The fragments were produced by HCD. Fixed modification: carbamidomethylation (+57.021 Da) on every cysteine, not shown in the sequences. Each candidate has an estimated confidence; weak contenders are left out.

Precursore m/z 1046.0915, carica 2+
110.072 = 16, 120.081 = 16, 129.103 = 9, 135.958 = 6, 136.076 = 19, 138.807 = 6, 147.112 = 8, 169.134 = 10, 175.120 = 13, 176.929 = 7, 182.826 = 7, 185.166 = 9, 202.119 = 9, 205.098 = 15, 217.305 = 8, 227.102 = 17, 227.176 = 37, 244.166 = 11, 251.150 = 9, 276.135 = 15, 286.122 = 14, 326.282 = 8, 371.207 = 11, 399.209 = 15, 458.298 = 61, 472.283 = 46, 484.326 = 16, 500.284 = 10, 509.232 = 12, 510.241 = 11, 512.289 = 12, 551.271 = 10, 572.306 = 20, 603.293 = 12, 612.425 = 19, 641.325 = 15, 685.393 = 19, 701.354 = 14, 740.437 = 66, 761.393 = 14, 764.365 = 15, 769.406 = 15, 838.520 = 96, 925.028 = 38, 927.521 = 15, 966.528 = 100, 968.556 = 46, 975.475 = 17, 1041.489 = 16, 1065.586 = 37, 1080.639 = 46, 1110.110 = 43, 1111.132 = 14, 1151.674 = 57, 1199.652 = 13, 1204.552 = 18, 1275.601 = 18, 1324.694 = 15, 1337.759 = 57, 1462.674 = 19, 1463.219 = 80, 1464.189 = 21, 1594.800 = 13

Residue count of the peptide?
Its length is 18 residues.

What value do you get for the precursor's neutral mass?
The neutral mass is 2090.168 Da, from (m/z − 1.00728) × 2.

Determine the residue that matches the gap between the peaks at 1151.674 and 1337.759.
A difference of 186.085 is observed; it matches tryptophan (W), residue mass 186.079.

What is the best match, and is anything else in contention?
LEPMGLLWALEPEKPLVR (prob. 99%)

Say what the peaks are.
175.12	y1
484.33	y4
612.43	y5
838.52	y7
1080.64	y9
1151.67	y10
1337.76	y11
925.03	y16^2+
641.33	b6
510.24	b5-18
286.12	int(PMG)
371.21	int(LWA)
399.21	int(PMGL)
512.29	int(PMGLL)

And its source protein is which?
Acyl-coenzyme A thioesterase 1 (ACOT1, Q86TX2), residues 75 to 92 (shared; other genes: 1).

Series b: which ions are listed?
b6.

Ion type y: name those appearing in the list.
y1, y4, y5, y7, y9, y10, y11 and y16.

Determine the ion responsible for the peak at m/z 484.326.
That's y4 at m/z 484.326, in other words the last 4 residues (PLVR), charge 1+.